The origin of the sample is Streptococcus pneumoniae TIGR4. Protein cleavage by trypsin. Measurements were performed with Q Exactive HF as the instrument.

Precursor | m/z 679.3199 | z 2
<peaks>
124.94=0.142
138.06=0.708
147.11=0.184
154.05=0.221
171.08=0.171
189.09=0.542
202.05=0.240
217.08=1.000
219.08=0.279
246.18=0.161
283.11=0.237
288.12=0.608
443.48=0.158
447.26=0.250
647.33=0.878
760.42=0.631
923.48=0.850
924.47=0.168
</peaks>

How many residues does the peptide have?
Residues: 12.

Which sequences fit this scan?
  SEAM(+15.99)YLAENSVK | 99%

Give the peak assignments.
y1: 147.11
a2: 189.09
b2: 217.08
internal AM(+15.99): 219.08
y2: 246.18
b3: 288.12
y4: 447.26
y6: 647.33
y7: 760.42
y8: 923.48

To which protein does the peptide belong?
Oligopeptide-binding protein AmiA (amiA, P18791), residues 133 to 144.